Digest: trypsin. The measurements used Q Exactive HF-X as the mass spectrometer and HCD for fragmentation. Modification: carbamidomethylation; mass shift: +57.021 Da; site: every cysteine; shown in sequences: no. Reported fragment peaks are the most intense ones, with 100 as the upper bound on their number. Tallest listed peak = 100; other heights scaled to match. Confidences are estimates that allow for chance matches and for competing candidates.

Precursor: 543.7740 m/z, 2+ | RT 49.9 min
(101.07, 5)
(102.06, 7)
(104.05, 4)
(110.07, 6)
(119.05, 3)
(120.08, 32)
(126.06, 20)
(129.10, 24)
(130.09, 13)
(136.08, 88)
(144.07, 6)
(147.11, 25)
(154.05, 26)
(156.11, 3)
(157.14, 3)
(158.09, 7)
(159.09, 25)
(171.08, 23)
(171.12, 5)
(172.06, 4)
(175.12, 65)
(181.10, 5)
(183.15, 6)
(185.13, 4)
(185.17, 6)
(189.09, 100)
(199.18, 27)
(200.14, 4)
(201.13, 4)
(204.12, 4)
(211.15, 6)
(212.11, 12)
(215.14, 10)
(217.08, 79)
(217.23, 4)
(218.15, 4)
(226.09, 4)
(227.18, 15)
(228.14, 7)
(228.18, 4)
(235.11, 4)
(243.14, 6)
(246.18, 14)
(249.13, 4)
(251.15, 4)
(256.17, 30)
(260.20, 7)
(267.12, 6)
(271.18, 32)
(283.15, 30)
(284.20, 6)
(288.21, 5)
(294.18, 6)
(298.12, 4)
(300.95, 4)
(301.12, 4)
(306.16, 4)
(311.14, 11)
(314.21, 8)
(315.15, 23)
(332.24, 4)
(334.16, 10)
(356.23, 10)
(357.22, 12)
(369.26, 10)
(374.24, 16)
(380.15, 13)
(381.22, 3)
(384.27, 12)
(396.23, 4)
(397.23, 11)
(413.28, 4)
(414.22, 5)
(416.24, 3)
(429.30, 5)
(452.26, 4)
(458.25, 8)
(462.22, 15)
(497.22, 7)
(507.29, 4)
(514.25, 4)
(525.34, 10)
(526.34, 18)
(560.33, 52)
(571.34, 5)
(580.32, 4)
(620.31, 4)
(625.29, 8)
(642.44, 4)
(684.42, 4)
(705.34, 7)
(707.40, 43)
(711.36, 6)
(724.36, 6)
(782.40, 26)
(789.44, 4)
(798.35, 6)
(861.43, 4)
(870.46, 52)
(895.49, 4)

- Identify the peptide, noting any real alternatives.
  - SEYFWQVK | very high

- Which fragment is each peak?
  imm. Q = 101.07, imm. E = 102.06, imm. F = 120.08, y(1)-H2O = 129.10, y(1)-NH3 = 130.09, imm. Y = 136.08, y(1) = 147.11, imm. W = 159.09, a(2) = 189.09, int(QV-CO) = 200.14, b(2) = 217.08, int(QV) = 228.14, y(2)-H2O = 228.18, y(2) = 246.18, int(YF-CO) = 283.15, int(FW-CO) = 306.16, int(YF) = 311.14, int(WQ) = 315.15, int(FW) = 334.16, y(3)-H2O = 356.23, y(3)-NH3 = 357.22, y(3) = 374.24, b(3) = 380.15, int(WQV) = 414.22, int(FWQ) = 462.22, int(YFW) = 497.22, y(4) = 560.33, int(YFWQ) = 625.29, y(5) = 707.40, y(6) = 870.46

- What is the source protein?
  Protein translocase subunit SecA (secA, A0A2X0Q177, Brochothrix thermosphacta), residues 263 to 270.

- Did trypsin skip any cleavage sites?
  The peptide contains none.